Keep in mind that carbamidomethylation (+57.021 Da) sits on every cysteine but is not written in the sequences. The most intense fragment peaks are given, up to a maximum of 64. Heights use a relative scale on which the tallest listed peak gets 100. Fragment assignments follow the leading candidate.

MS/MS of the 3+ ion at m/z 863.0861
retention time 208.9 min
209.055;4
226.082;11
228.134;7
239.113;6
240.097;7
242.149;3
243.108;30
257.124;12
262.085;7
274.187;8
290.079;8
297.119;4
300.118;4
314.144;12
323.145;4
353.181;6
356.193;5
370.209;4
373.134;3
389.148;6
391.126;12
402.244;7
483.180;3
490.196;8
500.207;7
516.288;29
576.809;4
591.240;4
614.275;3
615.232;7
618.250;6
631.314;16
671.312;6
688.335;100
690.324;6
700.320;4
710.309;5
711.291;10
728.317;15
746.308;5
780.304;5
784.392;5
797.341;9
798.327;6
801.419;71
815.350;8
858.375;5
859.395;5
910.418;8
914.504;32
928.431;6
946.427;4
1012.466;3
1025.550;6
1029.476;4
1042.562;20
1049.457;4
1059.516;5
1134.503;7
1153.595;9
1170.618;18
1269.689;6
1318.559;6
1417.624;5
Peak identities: none
Best hit: unidentified
Observed mass: 2586.236 Da

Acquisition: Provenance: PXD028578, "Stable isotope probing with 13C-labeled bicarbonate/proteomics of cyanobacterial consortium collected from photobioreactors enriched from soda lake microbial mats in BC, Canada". Derived from Phormidium sp. OSCR. Conditions of this sample: material: cell pellet; treatment: 13C-bicarbonate (2% 13C); setting: stirred photobioreactor, 16:8 h light:dark. For digestion, trypsin was used. Instrument: Q Exactive (fragmentation by HCD).